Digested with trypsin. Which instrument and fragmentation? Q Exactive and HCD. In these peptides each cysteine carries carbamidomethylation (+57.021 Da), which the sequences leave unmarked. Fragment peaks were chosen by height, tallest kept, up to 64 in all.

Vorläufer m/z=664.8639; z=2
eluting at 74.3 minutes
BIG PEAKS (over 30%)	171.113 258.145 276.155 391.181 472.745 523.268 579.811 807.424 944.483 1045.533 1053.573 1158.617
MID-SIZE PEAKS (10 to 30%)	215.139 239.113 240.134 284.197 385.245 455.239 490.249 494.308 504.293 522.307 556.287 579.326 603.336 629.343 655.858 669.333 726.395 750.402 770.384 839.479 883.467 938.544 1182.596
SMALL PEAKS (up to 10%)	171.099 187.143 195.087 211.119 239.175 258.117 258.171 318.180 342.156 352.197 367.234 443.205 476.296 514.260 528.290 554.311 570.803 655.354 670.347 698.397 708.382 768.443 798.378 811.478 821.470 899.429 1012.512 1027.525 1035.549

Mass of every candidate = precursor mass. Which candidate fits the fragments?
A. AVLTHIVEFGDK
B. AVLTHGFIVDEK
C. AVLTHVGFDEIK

Candidate B, AVLTHGFIVDEK.

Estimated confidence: confident
Interpreted peaks:
ion	m/z
y2 +EK	276.155
y3 +D	391.181
y4 +V	490.249
y5 +I	603.336
y6 +F	750.402
y7 +G	807.424
y8 +H	944.483
y8^2	472.745
y9 +T	1045.533
y9^2	523.268
y10 +L	1158.617
y10^2	579.811
y11^2 +V	629.343
b2 +AV	171.113
b3 +L	284.197
b4 +T	385.245
b5 +H	522.307
b6 +G	579.326
b7 +F	726.395
b8 +I	839.479
b9 +V	938.544
b10 +D	1053.573
y2-H2O	258.145
y9-H2O	1027.525
y9-H2O^2	514.260
y10-H2O^2	570.803
b4-H2O	367.234
b5-H2O	504.293
b7-H2O	708.382
b8-H2O	821.470
b10-H2O	1035.549
a5	494.308
a7	698.397
a8	811.478
parent-H2O^2	655.858
int. LT-CO	187.143
int. HG	195.087
int. TH-CO	211.119
int. LT	215.139
int. TH	239.113
int. GFI	318.180
int. HGF	342.156
int. LTH	352.197
int. THGF	443.205
int. HGFI	455.239